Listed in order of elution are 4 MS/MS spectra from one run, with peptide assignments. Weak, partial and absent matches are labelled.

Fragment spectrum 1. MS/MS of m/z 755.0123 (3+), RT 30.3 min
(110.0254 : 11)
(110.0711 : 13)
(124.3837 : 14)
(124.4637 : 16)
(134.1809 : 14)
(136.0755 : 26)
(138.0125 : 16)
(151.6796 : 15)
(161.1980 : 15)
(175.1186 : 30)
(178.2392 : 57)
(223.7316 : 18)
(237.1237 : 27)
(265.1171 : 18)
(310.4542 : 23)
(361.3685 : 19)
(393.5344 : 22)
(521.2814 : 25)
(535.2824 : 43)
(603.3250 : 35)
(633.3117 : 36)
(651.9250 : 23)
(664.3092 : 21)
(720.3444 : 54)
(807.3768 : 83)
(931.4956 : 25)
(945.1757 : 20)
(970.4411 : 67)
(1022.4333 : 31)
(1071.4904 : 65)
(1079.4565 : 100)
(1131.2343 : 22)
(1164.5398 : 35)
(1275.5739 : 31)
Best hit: SRYPVC[+57.0215]GSDGITYSSGC[+57.0215]QLR
How sure: 90%
Elemental formula: C93H147N29O33S2; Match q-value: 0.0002
Peak assignments:
(110.0254 : 11) <unknown>
(110.0711 : 13) <unknown>
(124.3837 : 14) <unknown>
(124.4637 : 16) <unknown>
(134.1809 : 14) <unknown>
(136.0755 : 26) <immonium Y>
(138.0125 : 16) <unknown>
(151.6796 : 15) <unknown>
(161.1980 : 15) <unknown>
(175.1186 : 30) <y(1)>
(178.2392 : 57) <unknown>
(223.7316 : 18) <unknown>
(237.1237 : 27) <int TY-CO>
(265.1171 : 18) <int TY>
(310.4542 : 23) <unknown>
(361.3685 : 19) <unknown>
(393.5344 : 22) <unknown>
(521.2814 : 25) <unknown>
(535.2824 : 43) <unknown>
(603.3250 : 35) <b(5)>
(633.3117 : 36) <y(5)>
(651.9250 : 23) <unknown>
(664.3092 : 21) <unknown>
(720.3444 : 54) <y(6)>
(807.3768 : 83) <y(7)>
(931.4956 : 25) <unknown>
(945.1757 : 20) <unknown>
(970.4411 : 67) <y(8)>
(1022.4333 : 31) <b(9)>
(1071.4904 : 65) <y(9)>
(1079.4565 : 100) <b(10)>
(1131.2343 : 22) <unknown>
(1164.5398 : 35) <unknown>
(1275.5739 : 31) <b(12)-H2O>

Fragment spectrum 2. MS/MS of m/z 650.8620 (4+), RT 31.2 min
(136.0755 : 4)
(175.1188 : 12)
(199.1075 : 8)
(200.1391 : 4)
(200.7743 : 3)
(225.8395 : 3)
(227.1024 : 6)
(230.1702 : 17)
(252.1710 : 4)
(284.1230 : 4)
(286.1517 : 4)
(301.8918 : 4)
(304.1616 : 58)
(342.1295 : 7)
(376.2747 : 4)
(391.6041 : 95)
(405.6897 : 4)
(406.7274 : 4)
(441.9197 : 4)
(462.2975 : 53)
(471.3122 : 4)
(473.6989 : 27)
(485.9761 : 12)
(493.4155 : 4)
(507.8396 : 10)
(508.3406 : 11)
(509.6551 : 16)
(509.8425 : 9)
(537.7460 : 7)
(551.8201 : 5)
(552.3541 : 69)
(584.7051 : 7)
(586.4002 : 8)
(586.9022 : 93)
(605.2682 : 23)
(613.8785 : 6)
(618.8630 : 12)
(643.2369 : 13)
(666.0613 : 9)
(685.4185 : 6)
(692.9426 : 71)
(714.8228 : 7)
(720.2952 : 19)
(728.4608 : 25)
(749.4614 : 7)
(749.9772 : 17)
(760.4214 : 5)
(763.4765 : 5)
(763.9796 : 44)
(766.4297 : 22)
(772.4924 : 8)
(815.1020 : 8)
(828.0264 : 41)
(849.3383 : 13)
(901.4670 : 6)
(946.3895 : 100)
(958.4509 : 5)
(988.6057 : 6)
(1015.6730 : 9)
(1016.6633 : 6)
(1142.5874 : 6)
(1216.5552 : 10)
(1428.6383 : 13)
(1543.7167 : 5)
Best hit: K[+229.1629]IK[+229.1629]DPDAAK[+229.1629]PEDWDER
How sure: 85%
Close rivals: [+229.1629]-KIK[+229.1629]DPDAAK[+229.1629]PEDWDER (prob. 5%)
These differ only in where the modification sits.
Elemental formula: C107[13C]12H189N26[15N]3O35; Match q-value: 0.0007
Peak assignments (first sequence):
(136.0755 : 4) <unknown>
(175.1188 : 12) <y(1)>
(199.1075 : 8) <unknown>
(200.1391 : 4) <unknown>
(200.7743 : 3) <unknown>
(225.8395 : 3) <unknown>
(227.1024 : 6) <unknown>
(230.1702 : 17) <whole tag>
(252.1710 : 4) <unknown>
(284.1230 : 4) <int PDA>
(286.1517 : 4) <y(2)-H2O>
(301.8918 : 4) <unknown>
(304.1616 : 58) <y(2)>
(342.1295 : 7) <int PED>
(376.2747 : 4) <unknown>
(391.6041 : 95) <unknown>
(405.6897 : 4) <unknown>
(406.7274 : 4) <unknown>
(441.9197 : 4) <unknown>
(462.2975 : 53) <unknown>
(471.3122 : 4) <unknown>
(473.6989 : 27) <y(7)++>
(485.9761 : 12) <unknown>
(493.4155 : 4) <unknown>
(507.8396 : 10) <unknown>
(508.3406 : 11) <unknown>
(509.6551 : 16) <unknown>
(509.8425 : 9) <unknown>
(537.7460 : 7) <unknown>
(551.8201 : 5) <unknown>
(552.3541 : 69) <b(9)+++>
(584.7051 : 7) <b(10)+++>
(586.4002 : 8) <unknown>
(586.9022 : 93) <unknown>
(605.2682 : 23) <y(4)>
(613.8785 : 6) <b(7)++>
(618.8630 : 12) <unknown>
(643.2369 : 13) <int PEDWD>
(666.0613 : 9) <b(12)+++>
(685.4185 : 6) <unknown>
(692.9426 : 71) <unknown>
(714.8228 : 7) <unknown>
(720.2952 : 19) <y(5)>
(728.4608 : 25) <unknown>
(749.4614 : 7) <unknown>
(749.9772 : 17) <unknown>
(760.4214 : 5) <unknown>
(763.4765 : 5) <unknown>
(763.9796 : 44) <unknown>
(766.4297 : 22) <b(14)+++>
(772.4924 : 8) <unknown>
(815.1020 : 8) <unknown>
(828.0264 : 41) <b(9)++>
(849.3383 : 13) <y(6)>
(901.4670 : 6) <unknown>
(946.3895 : 100) <y(7)>
(958.4509 : 5) <unknown>
(988.6057 : 6) <unknown>
(1015.6730 : 9) <unknown>
(1016.6633 : 6) <unknown>
(1142.5874 : 6) <unknown>
(1216.5552 : 10) <unknown>
(1428.6383 : 13) <unknown>
(1543.7167 : 5) <y(11)-NH3>

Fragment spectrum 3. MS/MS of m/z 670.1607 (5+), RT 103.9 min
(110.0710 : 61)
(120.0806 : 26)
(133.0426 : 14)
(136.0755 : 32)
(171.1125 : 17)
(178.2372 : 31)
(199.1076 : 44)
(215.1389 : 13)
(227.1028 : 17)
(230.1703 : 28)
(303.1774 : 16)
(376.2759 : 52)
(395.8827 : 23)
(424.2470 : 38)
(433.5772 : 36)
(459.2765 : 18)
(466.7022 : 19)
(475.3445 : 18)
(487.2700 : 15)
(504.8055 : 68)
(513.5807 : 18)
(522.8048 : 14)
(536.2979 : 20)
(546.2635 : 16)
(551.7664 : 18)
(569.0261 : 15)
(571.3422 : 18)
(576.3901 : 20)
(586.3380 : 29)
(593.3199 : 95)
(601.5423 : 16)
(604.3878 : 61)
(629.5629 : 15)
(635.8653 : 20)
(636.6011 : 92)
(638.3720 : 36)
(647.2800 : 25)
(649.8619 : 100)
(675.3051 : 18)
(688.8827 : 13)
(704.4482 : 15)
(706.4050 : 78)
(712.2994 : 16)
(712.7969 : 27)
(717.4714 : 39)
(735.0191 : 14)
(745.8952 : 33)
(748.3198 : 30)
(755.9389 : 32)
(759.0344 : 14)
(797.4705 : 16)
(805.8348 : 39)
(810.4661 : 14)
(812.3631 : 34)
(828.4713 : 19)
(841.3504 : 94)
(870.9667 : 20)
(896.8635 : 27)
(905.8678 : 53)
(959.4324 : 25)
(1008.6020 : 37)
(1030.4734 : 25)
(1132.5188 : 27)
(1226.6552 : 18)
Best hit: [+229.1629]-TQPLQHHNLLVC[+57.0215]SVN[+0.9840]GFYPGHIEVK[+229.1629]
How sure: 90%
Elemental formula: C146[13C]8H238N38[15N]2O41S
Peak assignments:
(110.0710 : 61) <immonium H>
(120.0806 : 26) <immonium F>
(133.0426 : 14) <immonium C(cam)>
(136.0755 : 32) <immonium Y>
(171.1125 : 17) <unknown>
(178.2372 : 31) <unknown>
(199.1076 : 44) <unknown>
(215.1389 : 13) <unknown>
(227.1028 : 17) <unknown>
(230.1703 : 28) <whole tag>
(303.1774 : 16) <unknown>
(376.2759 : 52) <y(1)>
(395.8827 : 23) <b(8)+++>
(424.2470 : 38) <unknown>
(433.5772 : 36) <b(9)+++>
(459.2765 : 18) <b(2)>
(466.7022 : 19) <unknown>
(475.3445 : 18) <y(2)>
(487.2700 : 15) <unknown>
(504.8055 : 68) <y(7)++>
(513.5807 : 18) <unknown>
(522.8048 : 14) <unknown>
(536.2979 : 20) <b(7)++>
(546.2635 : 16) <unknown>
(551.7664 : 18) <unknown>
(569.0261 : 15) <unknown>
(571.3422 : 18) <unknown>
(576.3901 : 20) <unknown>
(586.3380 : 29) <y(8)++>
(593.3199 : 95) <b(8)++>
(601.5423 : 16) <unknown>
(604.3878 : 61) <y(3)>
(629.5629 : 15) <unknown>
(635.8653 : 20) <unknown>
(636.6011 : 92) <unknown>
(638.3720 : 36) <unknown>
(647.2800 : 25) <unknown>
(649.8619 : 100) <b(9)++>
(675.3051 : 18) <unknown>
(688.8827 : 13) <unknown>
(704.4482 : 15) <unknown>
(706.4050 : 78) <b(10)++>
(712.2994 : 16) <unknown>
(712.7969 : 27) <unknown>
(717.4714 : 39) <y(4)>
(735.0191 : 14) <unknown>
(745.8952 : 33) <y(11)++>
(748.3198 : 30) <unknown>
(755.9389 : 32) <b(11)++>
(759.0344 : 14) <unknown>
(797.4705 : 16) <b(5)>
(805.8348 : 39) <unknown>
(810.4661 : 14) <unknown>
(812.3631 : 34) <unknown>
(828.4713 : 19) <unknown>
(841.3504 : 94) <unknown>
(870.9667 : 20) <unknown>
(896.8635 : 27) <unknown>
(905.8678 : 53) <unknown>
(959.4324 : 25) <unknown>
(1008.6020 : 37) <y(7)>
(1030.4734 : 25) <unknown>
(1132.5188 : 27) <unknown>
(1226.6552 : 18) <unknown>

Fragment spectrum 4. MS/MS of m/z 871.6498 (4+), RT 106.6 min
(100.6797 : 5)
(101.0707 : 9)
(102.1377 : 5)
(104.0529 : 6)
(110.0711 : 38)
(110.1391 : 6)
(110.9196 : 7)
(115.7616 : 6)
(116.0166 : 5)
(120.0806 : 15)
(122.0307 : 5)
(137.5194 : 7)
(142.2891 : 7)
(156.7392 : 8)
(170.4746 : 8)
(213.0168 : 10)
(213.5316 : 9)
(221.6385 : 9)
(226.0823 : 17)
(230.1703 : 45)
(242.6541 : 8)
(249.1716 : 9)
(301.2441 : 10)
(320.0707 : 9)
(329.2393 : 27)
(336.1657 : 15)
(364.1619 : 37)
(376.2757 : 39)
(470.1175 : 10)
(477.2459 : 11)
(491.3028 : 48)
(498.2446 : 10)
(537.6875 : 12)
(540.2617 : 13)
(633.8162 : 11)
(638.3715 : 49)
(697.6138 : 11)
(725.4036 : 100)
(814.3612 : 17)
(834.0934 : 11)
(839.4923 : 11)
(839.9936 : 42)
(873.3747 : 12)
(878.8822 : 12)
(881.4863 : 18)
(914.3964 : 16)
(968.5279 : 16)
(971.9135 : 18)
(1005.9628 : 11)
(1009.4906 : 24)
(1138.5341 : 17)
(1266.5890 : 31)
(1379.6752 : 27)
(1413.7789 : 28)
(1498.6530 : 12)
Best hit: MTVAHM[+15.9949]WFDNQIHEADTTENQSGVSFDK[+229.1629]
How sure: 80%
Close rivals: M[+15.9949]TVAHMWFDNQIHEADTTENQSGVSFDK[+229.1629] (prob. 10%)
These differ only in where the modification sits.
Peak assignments (first sequence):
(100.6797 : 5) <unknown>
(101.0707 : 9) <immonium Q>
(102.1377 : 5) <unknown>
(104.0529 : 6) <immonium M>
(110.0711 : 38) <immonium H>
(110.1391 : 6) <unknown>
(110.9196 : 7) <unknown>
(115.7616 : 6) <unknown>
(116.0166 : 5) <unknown>
(120.0806 : 15) <immonium F>
(122.0307 : 5) <unknown>
(137.5194 : 7) <unknown>
(142.2891 : 7) <unknown>
(156.7392 : 8) <unknown>
(170.4746 : 8) <unknown>
(213.0168 : 10) <unknown>
(213.5316 : 9) <unknown>
(221.6385 : 9) <unknown>
(226.0823 : 17) <unknown>
(230.1703 : 45) <whole tag>
(242.6541 : 8) <unknown>
(249.1716 : 9) <unknown>
(301.2441 : 10) <unknown>
(320.0707 : 9) <unknown>
(329.2393 : 27) <unknown>
(336.1657 : 15) <unknown>
(364.1619 : 37) <unknown>
(376.2757 : 39) <y(1)>
(470.1175 : 10) <unknown>
(477.2459 : 11) <unknown>
(491.3028 : 48) <y(2)>
(498.2446 : 10) <unknown>
(537.6875 : 12) <unknown>
(540.2617 : 13) <b(5)>
(633.8162 : 11) <unknown>
(638.3715 : 49) <y(3)>
(697.6138 : 11) <unknown>
(725.4036 : 100) <y(4)>
(814.3612 : 17) <b(13)++>
(834.0934 : 11) <unknown>
(839.4923 : 11) <unknown>
(839.9936 : 42) <unknown>
(873.3747 : 12) <b(7)>
(878.8822 : 12) <b(14)++>
(881.4863 : 18) <y(6)>
(914.3964 : 16) <b(15)++>
(968.5279 : 16) <y(7)>
(971.9135 : 18) <b(16)++>
(1005.9628 : 11) <unknown>
(1009.4906 : 24) <unknown>
(1138.5341 : 17) <unknown>
(1266.5890 : 31) <unknown>
(1379.6752 : 27) <unknown>
(1413.7789 : 28) <unknown>
(1498.6530 : 12) <unknown>

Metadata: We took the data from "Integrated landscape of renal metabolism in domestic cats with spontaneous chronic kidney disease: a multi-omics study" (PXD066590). The sample analysed here came from Felis catus. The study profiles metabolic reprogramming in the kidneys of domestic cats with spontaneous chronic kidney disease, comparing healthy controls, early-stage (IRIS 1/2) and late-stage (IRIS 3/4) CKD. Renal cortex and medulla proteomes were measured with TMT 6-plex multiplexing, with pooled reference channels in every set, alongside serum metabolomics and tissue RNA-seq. Conditions of this sample: material: kidney medulla. Protein cleavage by trypsin. Data acquired on Orbitrap Fusion Lumos.